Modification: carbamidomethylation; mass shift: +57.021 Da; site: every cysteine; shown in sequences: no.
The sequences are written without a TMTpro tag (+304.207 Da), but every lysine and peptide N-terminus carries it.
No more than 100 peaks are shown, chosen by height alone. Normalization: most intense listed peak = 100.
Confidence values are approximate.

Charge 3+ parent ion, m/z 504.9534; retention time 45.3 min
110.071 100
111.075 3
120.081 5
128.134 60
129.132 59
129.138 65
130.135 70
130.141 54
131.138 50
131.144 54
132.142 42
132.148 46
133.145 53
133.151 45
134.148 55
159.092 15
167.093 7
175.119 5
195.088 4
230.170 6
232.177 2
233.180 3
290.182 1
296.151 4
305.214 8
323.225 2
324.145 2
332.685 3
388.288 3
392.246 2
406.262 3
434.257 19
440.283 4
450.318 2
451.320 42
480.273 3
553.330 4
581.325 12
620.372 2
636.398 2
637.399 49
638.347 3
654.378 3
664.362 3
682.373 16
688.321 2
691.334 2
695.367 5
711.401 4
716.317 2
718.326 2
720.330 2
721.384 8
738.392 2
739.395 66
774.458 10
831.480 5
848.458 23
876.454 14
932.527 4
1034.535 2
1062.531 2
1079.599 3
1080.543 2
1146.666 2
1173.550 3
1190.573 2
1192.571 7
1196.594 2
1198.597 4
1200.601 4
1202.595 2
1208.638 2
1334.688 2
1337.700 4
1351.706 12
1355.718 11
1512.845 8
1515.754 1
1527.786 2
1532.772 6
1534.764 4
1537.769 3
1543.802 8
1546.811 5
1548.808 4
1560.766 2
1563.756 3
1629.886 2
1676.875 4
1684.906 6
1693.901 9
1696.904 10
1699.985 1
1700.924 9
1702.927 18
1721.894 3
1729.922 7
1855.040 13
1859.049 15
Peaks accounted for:
- y1+ +K, 451.320
- y2+ +W, 637.399
- y3+ +H, 774.458
- y4+ +G, 831.480
- y5+ +T, 932.527
- y6+ +F, 1079.599
- b1+ +E, 434.257
- b2+ +F, 581.325
- b3+ +T, 682.373
- b4+ +G, 739.395
- b5+ +H, 876.454
- b6+ +W, 1062.531
- y2-NH3+, 620.372
- b3-H2O+, 664.362
- b4-H2O+, 721.384
- a1+, 406.262
- a2+, 553.330
- a3+, 654.378
- a4+, 711.401
- a5+, 848.458
- a6+, 1034.535
- parent+, 1512.845
- internal GH-CO, 167.093
- internal GH, 195.088
- internal HW-CO, 296.151
- internal HW, 324.145
- imm H, 110.071
- imm F, 120.081
- imm W, 159.092
- tag ion, 305.214
- reporter, 128.134
- reporter, 129.132
- reporter, 129.138
- reporter, 130.135
- reporter, 130.141
- reporter, 131.138
- reporter, 131.144
- reporter, 132.142
- reporter, 132.148
- reporter, 133.145
- reporter, 133.151
- reporter, 134.148
- imm H M+1, 111.075
Shortlist:
* EFTGHWK (99%)
Elemental formula: C59[13C]14H107N13[15N]4O17
Precursor error: +0.1 ppm
Cleavages seen: 6 of 6
From protein: Pre-B-cell leukemia transcription factor-interacting protein 1 (Pbxip1, A2VD12)
Location: 508-514
Measured neutral mass: 1511.838 Da
Residues the ladder does not order: none

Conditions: Sample: Rattus norvegicus. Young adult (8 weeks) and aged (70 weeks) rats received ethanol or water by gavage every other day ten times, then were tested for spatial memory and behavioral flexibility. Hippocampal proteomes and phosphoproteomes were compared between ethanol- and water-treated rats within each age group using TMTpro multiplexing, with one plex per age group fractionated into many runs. The sample: material: hippocampus; time: aged (70 weeks old at start); tmt mix: ethanol gavage and water gavage rats; fraction: 8. The protein sample was treated with trypsin for digestion. The peptides were measured on Q Exactive HF.